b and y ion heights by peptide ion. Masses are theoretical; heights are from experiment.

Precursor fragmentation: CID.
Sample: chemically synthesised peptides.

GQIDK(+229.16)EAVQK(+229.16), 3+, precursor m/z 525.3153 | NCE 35
(1070.604,1) (b8)
(971.536,3) (b7)
(900.499,4) (b6)
(803.482,4) (y5)
(771.456,3) (b5)
(694.929,11) (y8(2+))
(674.440,16) (y4)
(638.387,18) (y7(2+))
(603.403,34) (y3)
(599.835,20) (b9(2+))
(580.874,8) (y6(2+))
(535.806,29) (b8(2+))
(504.334,100) (y2)
(486.272,41) (b7(2+))
(450.753,13) (b6(2+))
(414.198,3) (b4)
(402.245,6) (y5(2+))
(386.232,6) (b5(2+))
(376.276,38) (y1)
(337.724,4) (y4(2+))
(302.205,7) (y3(2+))
(299.171,3) (b3)
(252.671,5) (y2(2+))
(188.642,5) (y1(2+))
(186.087,7) (b2)

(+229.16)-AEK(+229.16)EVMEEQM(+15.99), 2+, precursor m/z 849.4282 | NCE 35
(1532.803,2) (b9)
(1404.745,13) (b8)
(1397.649,2) (y9)
(1275.702,10) (b7)
(1268.606,5) (y8)
(1146.659,9) (b6)
(1015.619,15) (b5)
(916.550,10) (b4)
(787.508,6) (b3)
(782.306,3) (y6)
(766.905,100) (b9(2+))
(702.876,44) (b8(2+))
(683.237,4) (y5)
(638.355,31) (b7(2+))
(573.833,13) (b6(2+))
(552.197,1) (y4)
(508.313,11) (b5(2+))
(430.250,7) (b2)
(301.207,2) (b1)
(294.112,1) (y2)

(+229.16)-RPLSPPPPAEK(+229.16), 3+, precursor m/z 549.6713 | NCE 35
(964.567,3) (y7)
(877.546,1) (b6)
(867.514,6) (y6)
(780.493,3) (b5)
(770.461,36) (y5)
(683.440,14) (b4)
(673.408,46) (y4)
(636.369,13) (b10(2+))
(631.371,5) (y10(2+))
(596.408,7) (b3)
(582.845,4) (y9(2+))
(576.355,9) (y3)
(571.848,9) (b9(2+))
(536.329,41) (b8(2+))
(526.303,13) (y8(2+))
(505.318,16) (y2)
(487.803,46) (b7(2+))
(483.324,49) (b2)
(439.276,100) (b6(2+))
(434.260,28) (y6(2+))
(390.750,11) (b5(2+))
(386.271,21) (b1)
(385.734,27) (y5(2+))
(376.276,20) (y1)
(342.224,16) (b4(2+))
(337.208,10) (y4(2+))
(298.708,2) (b3(2+))
(288.681,1) (y3(2+))

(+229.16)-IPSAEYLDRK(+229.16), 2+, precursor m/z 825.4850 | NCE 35
(1307.716,100) (y9)
(1274.694,9) (b9)
(1210.663,2) (y8)
(1123.631,2) (y7)
(1118.593,51) (b8)
(1052.594,2) (y6)
(1003.566,2) (b7)
(923.551,10) (y5)
(890.482,2) (b6)
(760.488,2) (y4)
(727.419,8) (b5)
(654.361,32) (y9(2+))
(647.404,12) (y3)
(637.851,3) (b9(2+))
(598.376,2) (b4)
(532.377,70) (y2)
(527.339,1) (b3)
(462.279,1) (y5(2+))
(376.276,13) (y1)
(343.254,35) (b1)

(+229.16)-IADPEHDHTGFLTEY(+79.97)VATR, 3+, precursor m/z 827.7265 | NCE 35
(1474.673,4) (y12)
(1337.614,6) (y11)
(1236.566,10) (y10)
(1179.545,5) (y9)
(1154.030,7) (b18(2+))
(1144.558,3) (b8)
(1103.506,5) (b17(2+))
(1069.963,18) (y18(2+))
(1067.988,10) (b16(2+))
(1034.444,4) (y17(2+))
(1032.476,7) (y8)
(1018.454,3) (b15(2+))
(1007.500,14) (b7)
(976.931,93) (y16(2+))
(928.404,15) (y15(2+))
(919.392,18) (y7)
(896.939,7) (b14(2+))
(892.473,6) (b6)
(863.883,5) (y14(2+))
(818.344,22) (y6)
(795.353,100) (y13(2+))
(781.894,20) (b12(2+))
(755.414,10) (b5)
(737.840,13) (y12(2+))
(725.352,13) (b11(2+))
(689.302,12) (y5)
(669.310,2) (y11(2+))
(651.817,3) (b10(2+))
(626.371,1) (b4)
(623.307,8) (b9(2+))
(618.787,2) (y10(2+))
(590.276,2) (y9(2+))
(572.783,11) (b8(2+))
(529.318,85) (b3)
(516.742,2) (y8(2+))
(504.253,4) (b7(2+))
(446.740,2) (b6(2+))
(446.272,3) (y4)
(414.291,5) (b2)
(347.204,1) (y3)
(345.155,2) (y5(2+))
(343.254,4) (b1)

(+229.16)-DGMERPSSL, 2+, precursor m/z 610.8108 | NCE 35
(1089.520,2) (b8)
(876.424,100) (y8)
(819.403,14) (y7)
(818.403,15) (b5)
(688.362,7) (y6)
(662.302,47) (b4)
(559.320,32) (y5)
(545.263,25) (b8(2+))
(533.259,28) (b3)
(501.747,15) (b7(2+))
(458.231,2) (b6(2+))
(410.205,73) (y7(2+))
(403.219,27) (y4)
(402.219,5) (b2)
(345.197,65) (b1)
(344.685,7) (y6(2+))
(306.166,1) (y3)
(219.134,4) (y2)

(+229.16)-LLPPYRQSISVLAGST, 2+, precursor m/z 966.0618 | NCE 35
(1596.968,4) (b12)
(1588.869,18) (y15)
(1483.883,7) (b11)
(1475.785,98) (y14)
(1384.815,3) (b10)
(1378.733,8) (y13)
(1297.783,6) (b9)
(1281.680,4) (y12)
(1184.699,4) (b8)
(1118.616,5) (y11)
(1097.667,2) (b7)
(906.533,100) (b15(2+))
(863.017,35) (b14(2+))
(834.457,56) (y9)
(813.507,8) (b5)
(798.987,54) (b12(2+))
(747.425,3) (y8)
(742.445,33) (b11(2+))
(738.396,15) (y14(2+))
(692.911,10) (b10(2+))
(650.444,3) (b4)
(649.395,5) (b9(2+))
(641.344,2) (y12(2+))
(634.341,2) (y7)
(592.853,4) (b8(2+))
(553.391,3) (b3)
(456.338,53) (b2)
(448.240,1) (y5)
(343.254,31) (b1)

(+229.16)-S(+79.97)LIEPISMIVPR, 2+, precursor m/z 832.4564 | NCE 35
(1489.794,3) (b11)
(1392.741,18) (b10)
(1293.673,7) (b9)
(1267.744,30) (y11)
(1180.589,2) (b8)
(1154.660,28) (y10)
(1049.548,3) (b7)
(1041.576,47) (y9)
(962.516,7) (b6)
(912.534,100) (y8)
(849.432,3) (b5)
(815.481,17) (y7)
(752.379,55) (b4)
(702.397,22) (y6)
(634.376,3) (y11(2+))
(623.337,23) (b3)
(615.365,10) (y5)
(577.834,3) (y10(2+))
(521.292,2) (y9(2+))
(510.253,3) (b2)
(484.324,5) (y4)
(456.770,3) (y8(2+))
(408.244,1) (y7(2+))
(397.169,13) (b1)
(371.240,7) (y3)
(272.172,11) (y2)

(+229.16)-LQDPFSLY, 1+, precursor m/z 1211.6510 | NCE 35
(1030.577,40) (b7)
(917.493,23) (b6)
(869.404,1) (y7)
(830.461,10) (b5)
(683.393,1) (b4)
(626.318,2) (y5)
(586.340,100) (b3)
(471.313,9) (b2)
(343.254,1) (b1)

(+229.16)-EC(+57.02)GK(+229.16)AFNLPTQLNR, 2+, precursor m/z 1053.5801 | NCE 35
(1932.041,32) (b13)
(1817.998,10) (b12)
(1747.948,22) (y13)
(1704.914,10) (b11)
(1587.917,14) (y12)
(1576.856,8) (b10)
(1530.895,8) (y11)
(1475.808,4) (b9)
(1378.755,85) (b8)
(1265.671,72) (b7)
(1173.637,33) (y10)
(1151.628,25) (b6)
(1102.600,25) (y9)
(1004.560,38) (b5)
(966.524,30) (b13(2+))
(955.532,29) (y8)
(933.523,41) (b4)
(909.503,16) (b12(2+))
(874.477,100) (y13(2+))
(852.961,20) (b11(2+))
(841.489,28) (y7)
(794.462,13) (y12(2+))
(788.932,8) (b10(2+))
(765.951,8) (y11(2+))
(738.408,6) (b9(2+))
(728.405,86) (y6)
(689.881,10) (b8(2+))
(633.339,6) (b7(2+))
(631.352,5) (y5)
(576.265,4) (b3)
(530.305,3) (y4)
(519.243,4) (b2)
(402.246,3) (y3)
(359.213,9) (b1)

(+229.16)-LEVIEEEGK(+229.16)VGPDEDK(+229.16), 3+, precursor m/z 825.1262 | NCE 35
(1854.026,1) (b13)
(1584.925,4) (b10)
(1531.837,1) (y10)
(1485.856,5) (b9)
(1402.794,3) (y9)
(1128.599,5) (b8)
(1071.577,28) (b7)
(1066.062,23) (y15(2+))
(1049.551,100) (b15(2+))
(1001.541,25) (y14(2+))
(992.038,18) (b14(2+))
(988.515,19) (y7)
(952.007,26) (y13(2+))
(942.535,16) (b6)
(927.517,53) (b13(2+))
(895.465,12) (y12(2+))
(889.446,54) (y6)
(870.003,4) (b12(2+))
(832.425,14) (y5)
(830.943,3) (y11(2+))
(813.492,18) (b5)
(792.966,91) (b10(2+))
(766.422,23) (y10(2+))
(743.432,74) (b9(2+))
(735.372,4) (y4)
(701.901,47) (y9(2+))
(684.449,17) (b4)
(673.390,8) (y8(2+))
(620.345,48) (y3)
(571.365,23) (b3)
(491.303,11) (y2)
(472.297,30) (b2)
(445.227,1) (y6(2+))
(416.716,2) (y5(2+))
(376.276,56) (y1)
(343.254,8) (b1)